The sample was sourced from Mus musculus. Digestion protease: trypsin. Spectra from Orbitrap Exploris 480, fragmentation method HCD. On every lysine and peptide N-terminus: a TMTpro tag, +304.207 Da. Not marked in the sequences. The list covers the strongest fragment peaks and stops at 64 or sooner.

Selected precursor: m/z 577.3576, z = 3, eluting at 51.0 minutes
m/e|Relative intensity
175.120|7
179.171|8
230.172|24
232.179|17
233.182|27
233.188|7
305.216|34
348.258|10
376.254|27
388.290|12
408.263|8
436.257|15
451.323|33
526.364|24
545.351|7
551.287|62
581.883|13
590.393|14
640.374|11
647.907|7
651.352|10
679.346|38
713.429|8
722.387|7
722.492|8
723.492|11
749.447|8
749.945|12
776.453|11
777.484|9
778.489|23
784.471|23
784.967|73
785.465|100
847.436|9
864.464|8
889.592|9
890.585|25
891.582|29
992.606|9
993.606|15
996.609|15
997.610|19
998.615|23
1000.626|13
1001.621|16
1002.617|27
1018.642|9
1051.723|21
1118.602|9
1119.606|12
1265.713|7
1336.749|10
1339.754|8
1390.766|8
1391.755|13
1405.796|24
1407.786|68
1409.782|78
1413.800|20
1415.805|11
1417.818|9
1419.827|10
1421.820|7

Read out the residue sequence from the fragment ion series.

Precursor m/z 577.3576, charge 3+, neutral mass 1729.051 Da.

b ions read from the N-terminal end; the starting point is a proton (1.007):
b1 436.257: +435.250 = M with the terminal +304.21
b2 551.287: +115.030 = D
b3 679.346: +128.059 = Q
b5 847.436: +168.090 = perhaps A + P (order unknown)
Mass difference, last b ion to MH+ minus H2O: 864.61 = perhaps K(+304.21) + K(+304.21)

Putting the steps together: MDQ<168.090><864.61>. This is not a full sequence.

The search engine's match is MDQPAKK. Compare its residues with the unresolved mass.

Gap 168.090 -> PA (168.090)
Gap 864.61 -> K(+304.21)K(+304.21) (864.604)
Peptide mass: 1729.038 Da (calculated).

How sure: 0.98
Ion assignments:
- intact tag, 305.216
- a1, 408.263
- b1, 436.257
- y1, 451.323
- y4^2+, 526.364
- b2, 551.287
- y5-NH3^2+, 581.883
- y5^2+, 590.393
- b6^2+, 640.374
- y6^2+, 647.907
- a3, 651.352
- b3, 679.346
- b5, 847.436
- y4, 1051.723